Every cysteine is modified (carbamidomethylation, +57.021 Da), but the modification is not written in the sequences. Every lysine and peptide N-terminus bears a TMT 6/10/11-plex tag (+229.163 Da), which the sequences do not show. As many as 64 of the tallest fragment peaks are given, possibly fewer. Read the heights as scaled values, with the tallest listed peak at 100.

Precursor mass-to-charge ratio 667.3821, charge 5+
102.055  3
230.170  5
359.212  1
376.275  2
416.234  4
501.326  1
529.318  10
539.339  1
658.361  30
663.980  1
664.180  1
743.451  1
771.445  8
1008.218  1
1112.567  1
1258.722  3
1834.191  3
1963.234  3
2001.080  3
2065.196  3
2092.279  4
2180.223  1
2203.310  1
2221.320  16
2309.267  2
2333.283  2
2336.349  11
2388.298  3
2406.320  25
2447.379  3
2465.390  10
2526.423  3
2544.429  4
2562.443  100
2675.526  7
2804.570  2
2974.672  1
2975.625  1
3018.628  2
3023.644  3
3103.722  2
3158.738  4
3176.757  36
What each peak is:
- 2562.443: y13
- 658.361: b4
- 2221.320: y10
- 2336.349: y11
- 529.318: b3
- 2465.390: y12
- 771.445: b5
- 2675.526: y14
- 230.170: intact tag
- 2544.429: y13-H2O
- 416.234: b2
- 2092.279: y9
- 1834.191: y7
- 102.055: imm(E)
- 1963.234: y8
- 2447.379: y12-H2O
- 376.275: y1
- 2804.570: y15
- 663.980: prec-NH3 5+
- 664.180: prec-NH3 5+ isotope
- 1112.567: b8
- 743.451: a5
- 2203.310: y10-H2O
- 2974.672: y17
- 501.326: a3
- 359.212: b1
Assignment: EGLELPEDEEEKKKQEEK 0.99
PTMs: only the fixed ones | Monoisotopic mass: 3331.8737 Da | Precursor mass error: +0.1 ppm | Bonds covered: 12 of 17 | Stretches of unproven order: K12-E17

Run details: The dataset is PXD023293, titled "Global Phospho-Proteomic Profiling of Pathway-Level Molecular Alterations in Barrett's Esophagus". Species of origin: Homo sapiens. Conditions of this sample: material: esophageal biopsy; multiplexed: Barrett's esophagus, paired adjacent normal and non-Barrett's control biopsies. enzyme=trypsin. The mass spectrometer used for acquisition was Q Exactive HF-X. Fragment peaks have been charge-reduced to 1+ wherever their charge could be determined.